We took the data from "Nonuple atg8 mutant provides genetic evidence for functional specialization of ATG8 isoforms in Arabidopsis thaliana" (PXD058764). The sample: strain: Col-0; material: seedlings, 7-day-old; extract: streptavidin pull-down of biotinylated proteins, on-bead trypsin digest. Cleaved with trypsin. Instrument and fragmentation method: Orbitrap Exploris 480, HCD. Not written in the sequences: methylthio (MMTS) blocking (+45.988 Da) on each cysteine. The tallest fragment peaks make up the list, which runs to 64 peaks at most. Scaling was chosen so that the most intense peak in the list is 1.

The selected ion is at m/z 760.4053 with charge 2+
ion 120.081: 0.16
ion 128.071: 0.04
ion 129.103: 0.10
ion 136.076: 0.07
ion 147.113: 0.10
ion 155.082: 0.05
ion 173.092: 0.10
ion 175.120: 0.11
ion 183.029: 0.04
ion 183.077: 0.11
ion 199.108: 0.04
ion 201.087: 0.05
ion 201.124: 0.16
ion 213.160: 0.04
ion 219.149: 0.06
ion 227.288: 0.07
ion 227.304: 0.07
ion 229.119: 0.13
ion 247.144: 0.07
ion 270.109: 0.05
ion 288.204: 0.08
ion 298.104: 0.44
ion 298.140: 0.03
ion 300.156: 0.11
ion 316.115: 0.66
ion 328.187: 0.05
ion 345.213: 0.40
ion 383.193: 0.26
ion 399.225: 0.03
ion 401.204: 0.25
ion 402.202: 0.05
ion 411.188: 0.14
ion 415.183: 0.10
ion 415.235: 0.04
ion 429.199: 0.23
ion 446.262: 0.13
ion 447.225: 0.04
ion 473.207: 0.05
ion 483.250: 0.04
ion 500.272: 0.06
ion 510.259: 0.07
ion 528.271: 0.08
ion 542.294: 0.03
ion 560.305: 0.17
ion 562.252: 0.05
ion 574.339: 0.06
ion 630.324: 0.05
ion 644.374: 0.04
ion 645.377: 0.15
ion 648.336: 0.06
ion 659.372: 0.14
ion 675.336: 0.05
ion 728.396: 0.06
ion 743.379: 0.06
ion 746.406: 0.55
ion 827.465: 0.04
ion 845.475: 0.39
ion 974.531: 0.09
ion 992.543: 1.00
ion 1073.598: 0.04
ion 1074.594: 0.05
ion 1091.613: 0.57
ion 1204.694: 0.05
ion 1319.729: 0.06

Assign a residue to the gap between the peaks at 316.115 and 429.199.
Peak-to-peak difference 113.084; matches leucine or isoleucine (L/I), residue mass 113.084.

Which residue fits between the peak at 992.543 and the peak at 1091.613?
The gap amounts to 99.070; the matching residue is valine (V) at residue mass 99.068.

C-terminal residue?
The residue is lysine (K).

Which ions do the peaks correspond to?
120.081 -> immonium F | 129.103 -> y1-H2O | 147.113 -> y1 | 173.092 -> a2 | 183.077 -> b2-H2O | 199.108 -> int(TP) | 201.087 -> b2 | 201.124 -> int(DI-CO) | 213.160 -> int(IV) | 219.149 -> int(VF-CO) | 229.119 -> int(DI) | 247.144 -> int(VF) | 298.104 -> b3-H2O | 300.156 -> int(ADI) | 316.115 -> b3 | 328.187 -> y3-NH3 | 345.213 -> y3 | 399.225 -> int(ADIV) | 401.204 -> a4 | 402.202 -> int(SVNT) | 411.188 -> b4-H2O | 429.199 -> b4 | 446.262 -> y4 | 500.272 -> a5 | 510.259 -> b5-H2O | 528.271 -> b5 | 542.294 -> y5-H2O | 560.305 -> y5 | 659.372 -> y6 | 675.336 -> b6 | 728.396 -> y7-H2O | 746.406 -> y7 | 827.465 -> y8-H2O | 845.475 -> y8 | 974.531 -> y9-H2O | 992.543 -> y9 | 1073.598 -> y10-H2O | 1074.594 -> y10-NH3 | 1091.613 -> y10 | 1204.694 -> y11 | 1319.729 -> y12

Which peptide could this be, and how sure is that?
EADIVFVSVNTPTK (99%)